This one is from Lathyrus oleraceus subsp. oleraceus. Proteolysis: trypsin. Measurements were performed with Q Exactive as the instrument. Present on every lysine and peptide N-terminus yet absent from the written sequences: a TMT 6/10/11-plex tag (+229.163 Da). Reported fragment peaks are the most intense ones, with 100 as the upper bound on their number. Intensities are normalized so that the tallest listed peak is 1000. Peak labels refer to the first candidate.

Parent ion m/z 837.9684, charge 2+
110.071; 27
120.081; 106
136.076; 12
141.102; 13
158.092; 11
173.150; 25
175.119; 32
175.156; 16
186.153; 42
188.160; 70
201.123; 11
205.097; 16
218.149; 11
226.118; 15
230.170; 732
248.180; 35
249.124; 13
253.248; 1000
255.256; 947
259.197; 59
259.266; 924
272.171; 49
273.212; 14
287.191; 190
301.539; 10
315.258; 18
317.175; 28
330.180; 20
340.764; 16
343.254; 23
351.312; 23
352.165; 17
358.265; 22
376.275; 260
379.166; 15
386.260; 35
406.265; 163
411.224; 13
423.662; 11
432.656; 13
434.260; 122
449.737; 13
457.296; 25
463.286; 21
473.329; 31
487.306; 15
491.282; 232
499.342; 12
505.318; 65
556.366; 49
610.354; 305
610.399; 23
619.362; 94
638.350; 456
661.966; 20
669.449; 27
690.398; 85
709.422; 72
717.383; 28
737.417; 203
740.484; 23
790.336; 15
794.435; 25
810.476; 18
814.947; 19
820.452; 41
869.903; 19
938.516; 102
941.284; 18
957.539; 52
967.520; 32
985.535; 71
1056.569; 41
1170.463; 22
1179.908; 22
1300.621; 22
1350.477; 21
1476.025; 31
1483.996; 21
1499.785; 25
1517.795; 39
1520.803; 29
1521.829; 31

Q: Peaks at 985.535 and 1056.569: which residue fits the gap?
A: The gap is 71.034, which matches alanine (A), residue mass 71.037.

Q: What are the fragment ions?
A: 376.275: y1; 505.318: y2; 619.362: y3; 690.398: y4; 938.516: y6; 287.191: b1; 434.260: b2; 491.282: b3; 638.350: b4; 737.417: b5; 985.535: b7; 1056.569: b8; 358.265: y1-H2O; 487.306: y2-H2O; 820.452: b6-H2O; 967.520: b7-H2O; 259.197: a1; 406.265: a2; 463.286: a3; 610.354: a4; 709.422: a5; 957.539: a7; 352.165: int(FGF); 120.081: Imm-F; 230.170: cleaved tag

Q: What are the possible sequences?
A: GFGFVTFANEK (confident)

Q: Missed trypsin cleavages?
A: None were missed.